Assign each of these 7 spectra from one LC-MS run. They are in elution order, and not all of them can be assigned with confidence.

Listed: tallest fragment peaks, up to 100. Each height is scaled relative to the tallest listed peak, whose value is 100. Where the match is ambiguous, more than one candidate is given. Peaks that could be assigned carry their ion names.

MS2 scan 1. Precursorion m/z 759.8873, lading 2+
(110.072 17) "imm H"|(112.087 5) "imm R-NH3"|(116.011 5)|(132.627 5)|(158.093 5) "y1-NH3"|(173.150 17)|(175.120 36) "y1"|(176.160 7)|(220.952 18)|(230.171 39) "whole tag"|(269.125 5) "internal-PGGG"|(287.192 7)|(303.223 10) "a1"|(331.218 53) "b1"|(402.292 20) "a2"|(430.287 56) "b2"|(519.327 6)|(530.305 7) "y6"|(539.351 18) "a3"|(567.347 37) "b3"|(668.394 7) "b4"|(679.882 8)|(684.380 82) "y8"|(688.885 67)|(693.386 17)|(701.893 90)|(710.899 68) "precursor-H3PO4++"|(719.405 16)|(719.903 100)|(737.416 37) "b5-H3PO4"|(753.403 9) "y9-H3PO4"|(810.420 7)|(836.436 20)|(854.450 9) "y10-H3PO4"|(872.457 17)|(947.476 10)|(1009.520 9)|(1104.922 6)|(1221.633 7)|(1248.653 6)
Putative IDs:
  (tmt)-TVHTS(ph)PGGGLGAR - 99%
Cleavages seen: 7 of 12
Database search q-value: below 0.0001
Neutral mass: 1517.760 Da

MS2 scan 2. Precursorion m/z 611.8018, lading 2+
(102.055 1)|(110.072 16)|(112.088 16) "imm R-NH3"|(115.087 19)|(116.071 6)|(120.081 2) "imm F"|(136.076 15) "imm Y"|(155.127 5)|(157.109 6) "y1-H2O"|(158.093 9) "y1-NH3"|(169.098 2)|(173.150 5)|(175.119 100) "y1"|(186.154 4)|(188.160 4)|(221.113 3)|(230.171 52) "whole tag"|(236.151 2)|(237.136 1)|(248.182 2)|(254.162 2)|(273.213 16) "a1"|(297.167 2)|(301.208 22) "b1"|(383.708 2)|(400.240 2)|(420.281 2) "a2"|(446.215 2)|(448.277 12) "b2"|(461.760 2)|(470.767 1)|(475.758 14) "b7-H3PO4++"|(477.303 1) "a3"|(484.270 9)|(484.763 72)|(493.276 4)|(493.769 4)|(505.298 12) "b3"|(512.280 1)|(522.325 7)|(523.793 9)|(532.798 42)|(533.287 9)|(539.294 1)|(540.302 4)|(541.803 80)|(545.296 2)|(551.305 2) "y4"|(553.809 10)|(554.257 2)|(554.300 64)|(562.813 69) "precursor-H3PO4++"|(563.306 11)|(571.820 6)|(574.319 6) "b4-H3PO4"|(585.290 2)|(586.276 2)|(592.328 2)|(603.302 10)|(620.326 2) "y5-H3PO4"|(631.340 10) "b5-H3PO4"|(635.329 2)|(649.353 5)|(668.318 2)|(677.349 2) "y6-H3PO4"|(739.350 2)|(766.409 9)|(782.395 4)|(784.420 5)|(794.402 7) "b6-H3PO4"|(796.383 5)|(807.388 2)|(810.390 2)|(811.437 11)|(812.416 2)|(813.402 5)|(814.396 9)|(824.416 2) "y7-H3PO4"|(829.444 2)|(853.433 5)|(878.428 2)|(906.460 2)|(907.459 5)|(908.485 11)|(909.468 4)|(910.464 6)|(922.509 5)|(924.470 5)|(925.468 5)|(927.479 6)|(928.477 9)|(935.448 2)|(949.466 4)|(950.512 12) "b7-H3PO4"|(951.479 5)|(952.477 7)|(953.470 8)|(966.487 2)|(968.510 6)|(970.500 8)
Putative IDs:
  (tmt)-AFGS(ph)GYRR - 99%
Cleavages seen: 5 of 7
Neutral mass: 1221.589 Da

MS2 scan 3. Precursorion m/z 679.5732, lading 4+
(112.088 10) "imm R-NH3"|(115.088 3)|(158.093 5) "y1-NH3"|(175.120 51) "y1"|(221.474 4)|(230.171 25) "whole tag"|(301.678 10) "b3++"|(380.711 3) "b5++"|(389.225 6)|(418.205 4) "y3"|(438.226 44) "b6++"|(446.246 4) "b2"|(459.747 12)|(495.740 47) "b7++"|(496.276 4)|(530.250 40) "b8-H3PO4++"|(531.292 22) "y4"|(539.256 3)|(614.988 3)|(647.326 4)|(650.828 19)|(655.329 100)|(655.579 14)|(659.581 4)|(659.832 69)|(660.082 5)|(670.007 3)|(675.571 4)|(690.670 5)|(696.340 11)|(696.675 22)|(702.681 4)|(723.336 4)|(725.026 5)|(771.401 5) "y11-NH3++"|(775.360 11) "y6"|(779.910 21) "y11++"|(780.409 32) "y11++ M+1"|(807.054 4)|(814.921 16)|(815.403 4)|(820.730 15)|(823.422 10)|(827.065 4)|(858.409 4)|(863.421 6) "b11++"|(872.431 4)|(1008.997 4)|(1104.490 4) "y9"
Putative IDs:
  (tmt)-TDRGTDDS(ph)PK(tmt)NSQEDLQDR - 98%
Cleavages seen: 12 of 18
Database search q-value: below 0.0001
Neutral mass: 2714.264 Da

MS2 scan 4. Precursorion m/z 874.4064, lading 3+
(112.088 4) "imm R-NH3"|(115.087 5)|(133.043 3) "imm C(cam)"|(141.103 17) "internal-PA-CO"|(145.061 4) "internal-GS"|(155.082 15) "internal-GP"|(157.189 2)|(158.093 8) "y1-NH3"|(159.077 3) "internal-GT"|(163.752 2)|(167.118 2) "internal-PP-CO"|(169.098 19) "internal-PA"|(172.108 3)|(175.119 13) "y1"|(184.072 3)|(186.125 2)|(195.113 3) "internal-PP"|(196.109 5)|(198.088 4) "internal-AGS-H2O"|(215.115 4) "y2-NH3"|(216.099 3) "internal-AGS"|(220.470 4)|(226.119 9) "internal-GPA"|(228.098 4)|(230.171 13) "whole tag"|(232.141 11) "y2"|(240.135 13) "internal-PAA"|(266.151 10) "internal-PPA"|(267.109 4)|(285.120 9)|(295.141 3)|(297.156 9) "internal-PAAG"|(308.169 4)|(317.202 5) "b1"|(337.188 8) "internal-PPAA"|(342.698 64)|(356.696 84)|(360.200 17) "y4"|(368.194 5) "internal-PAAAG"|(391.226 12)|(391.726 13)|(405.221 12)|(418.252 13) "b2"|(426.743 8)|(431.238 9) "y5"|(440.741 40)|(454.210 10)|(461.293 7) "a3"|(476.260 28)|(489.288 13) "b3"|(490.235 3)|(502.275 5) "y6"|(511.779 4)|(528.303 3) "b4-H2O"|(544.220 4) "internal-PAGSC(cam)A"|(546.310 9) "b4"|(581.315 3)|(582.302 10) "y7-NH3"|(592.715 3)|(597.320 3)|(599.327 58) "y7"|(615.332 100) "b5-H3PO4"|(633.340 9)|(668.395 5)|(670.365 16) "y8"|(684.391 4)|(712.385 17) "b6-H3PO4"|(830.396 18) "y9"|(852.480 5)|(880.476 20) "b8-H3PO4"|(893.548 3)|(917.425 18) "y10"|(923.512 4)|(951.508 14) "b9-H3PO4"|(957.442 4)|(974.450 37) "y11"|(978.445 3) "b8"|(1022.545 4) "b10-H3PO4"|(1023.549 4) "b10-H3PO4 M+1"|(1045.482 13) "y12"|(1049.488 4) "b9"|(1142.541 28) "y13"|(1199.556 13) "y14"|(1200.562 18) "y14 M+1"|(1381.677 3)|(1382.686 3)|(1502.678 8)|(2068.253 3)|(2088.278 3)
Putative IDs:
  (tmt)-STAGS(ph)PPAAAGSGTGPAGSC(cam)APAAGAGR - 99%
Cleavages seen: 19 of 27
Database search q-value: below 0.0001
Neutral mass: 2620.197 Da

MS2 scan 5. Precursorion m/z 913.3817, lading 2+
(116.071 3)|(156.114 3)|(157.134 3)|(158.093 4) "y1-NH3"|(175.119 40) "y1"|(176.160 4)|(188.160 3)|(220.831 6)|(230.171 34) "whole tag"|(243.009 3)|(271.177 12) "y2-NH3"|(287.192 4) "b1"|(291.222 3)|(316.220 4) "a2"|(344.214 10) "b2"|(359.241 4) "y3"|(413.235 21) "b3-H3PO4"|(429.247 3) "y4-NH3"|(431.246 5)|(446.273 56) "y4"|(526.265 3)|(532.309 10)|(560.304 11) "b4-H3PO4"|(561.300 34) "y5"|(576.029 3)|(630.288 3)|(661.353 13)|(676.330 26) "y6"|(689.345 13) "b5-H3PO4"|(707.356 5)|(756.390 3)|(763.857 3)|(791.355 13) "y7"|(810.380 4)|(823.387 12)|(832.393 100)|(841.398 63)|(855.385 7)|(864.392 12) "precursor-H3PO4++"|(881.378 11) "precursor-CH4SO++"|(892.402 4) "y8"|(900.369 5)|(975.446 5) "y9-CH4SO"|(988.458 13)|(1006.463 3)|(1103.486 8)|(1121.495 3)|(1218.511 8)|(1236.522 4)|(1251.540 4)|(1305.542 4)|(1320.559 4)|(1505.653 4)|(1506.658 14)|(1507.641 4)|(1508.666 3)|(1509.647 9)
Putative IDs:
  (tmt)-GGS(ph)FEM(ox)TDDDSAIR - 80%
  (tmt)-GGSFEM(ox)T(ph)DDDSAIR - 15%
Neutral mass: 1824.749 Da

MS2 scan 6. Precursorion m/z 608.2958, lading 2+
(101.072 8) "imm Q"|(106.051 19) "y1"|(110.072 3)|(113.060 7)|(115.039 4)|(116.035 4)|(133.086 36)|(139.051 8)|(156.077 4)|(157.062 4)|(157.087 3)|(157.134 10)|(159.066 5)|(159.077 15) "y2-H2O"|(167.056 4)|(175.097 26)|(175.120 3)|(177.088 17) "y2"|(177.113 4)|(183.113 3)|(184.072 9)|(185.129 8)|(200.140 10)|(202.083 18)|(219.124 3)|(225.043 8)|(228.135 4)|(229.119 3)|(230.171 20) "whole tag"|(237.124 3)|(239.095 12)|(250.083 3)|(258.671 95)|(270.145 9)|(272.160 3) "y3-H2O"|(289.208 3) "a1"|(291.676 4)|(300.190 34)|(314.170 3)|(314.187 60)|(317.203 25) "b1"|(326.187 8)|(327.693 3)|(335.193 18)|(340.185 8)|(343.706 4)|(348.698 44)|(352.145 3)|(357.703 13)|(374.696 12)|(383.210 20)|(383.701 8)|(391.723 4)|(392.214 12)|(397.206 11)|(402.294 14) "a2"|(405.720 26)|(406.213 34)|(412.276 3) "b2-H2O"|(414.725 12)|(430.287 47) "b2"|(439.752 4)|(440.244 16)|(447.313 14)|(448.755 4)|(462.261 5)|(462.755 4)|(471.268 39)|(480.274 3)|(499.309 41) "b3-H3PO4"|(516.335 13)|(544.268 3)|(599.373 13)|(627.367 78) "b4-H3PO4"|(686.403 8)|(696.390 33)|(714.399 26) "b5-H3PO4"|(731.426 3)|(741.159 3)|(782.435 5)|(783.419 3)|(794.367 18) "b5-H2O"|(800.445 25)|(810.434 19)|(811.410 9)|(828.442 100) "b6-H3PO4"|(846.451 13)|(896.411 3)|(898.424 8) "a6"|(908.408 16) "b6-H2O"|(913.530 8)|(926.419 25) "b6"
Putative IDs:
  (tmt)-SLS(ph)QSNLAS - 99%
Cleavages seen: 5 of 8
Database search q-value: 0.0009
Neutral mass: 1214.577 Da

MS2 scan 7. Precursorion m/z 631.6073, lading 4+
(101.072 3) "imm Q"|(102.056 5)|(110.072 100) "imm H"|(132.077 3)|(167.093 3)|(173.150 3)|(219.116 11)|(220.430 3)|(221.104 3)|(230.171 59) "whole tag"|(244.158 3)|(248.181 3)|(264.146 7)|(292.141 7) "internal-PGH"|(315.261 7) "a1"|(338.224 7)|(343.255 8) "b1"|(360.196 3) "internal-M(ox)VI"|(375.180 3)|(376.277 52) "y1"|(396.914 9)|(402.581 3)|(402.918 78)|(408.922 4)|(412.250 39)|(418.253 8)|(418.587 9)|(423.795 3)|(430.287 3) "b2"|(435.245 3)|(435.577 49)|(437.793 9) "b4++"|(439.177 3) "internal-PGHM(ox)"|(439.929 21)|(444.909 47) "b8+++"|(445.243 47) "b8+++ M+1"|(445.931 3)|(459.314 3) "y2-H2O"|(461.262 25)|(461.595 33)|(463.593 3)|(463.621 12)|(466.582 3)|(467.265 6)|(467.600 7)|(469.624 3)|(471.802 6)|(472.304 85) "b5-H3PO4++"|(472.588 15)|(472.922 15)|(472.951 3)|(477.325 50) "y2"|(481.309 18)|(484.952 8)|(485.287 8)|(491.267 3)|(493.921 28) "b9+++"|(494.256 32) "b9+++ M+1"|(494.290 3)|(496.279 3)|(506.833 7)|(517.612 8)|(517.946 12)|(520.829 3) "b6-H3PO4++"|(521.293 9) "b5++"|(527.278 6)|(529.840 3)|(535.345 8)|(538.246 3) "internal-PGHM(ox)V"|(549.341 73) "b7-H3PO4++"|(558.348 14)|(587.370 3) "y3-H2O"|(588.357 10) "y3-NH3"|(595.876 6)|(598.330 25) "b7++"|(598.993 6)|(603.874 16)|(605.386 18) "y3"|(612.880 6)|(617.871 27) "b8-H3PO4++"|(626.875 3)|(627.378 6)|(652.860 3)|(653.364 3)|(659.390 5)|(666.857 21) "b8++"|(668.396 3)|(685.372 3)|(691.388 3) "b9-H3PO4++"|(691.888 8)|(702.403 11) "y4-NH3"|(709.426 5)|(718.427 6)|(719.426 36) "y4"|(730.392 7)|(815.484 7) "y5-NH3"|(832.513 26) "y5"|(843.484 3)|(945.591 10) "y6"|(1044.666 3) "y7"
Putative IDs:
  (tmt)-ISSK(tmt)S(ph)PGHM(ox)VILNQTK(tmt) - 95%
Cleavages seen: 13 of 15
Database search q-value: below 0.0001
Neutral mass: 2522.400 Da

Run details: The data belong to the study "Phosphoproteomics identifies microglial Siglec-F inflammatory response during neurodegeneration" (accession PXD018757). The sample is from Mus musculus. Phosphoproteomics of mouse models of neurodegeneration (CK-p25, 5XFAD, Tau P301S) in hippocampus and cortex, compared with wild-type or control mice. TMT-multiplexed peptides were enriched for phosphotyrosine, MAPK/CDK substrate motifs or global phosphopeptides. Conditions of this sample: method: TMT labelled, phosphopeptide enrichment, LC-MS/MS. Proteolytic enzyme: trypsin. For these spectra the fragmentation method was HCD.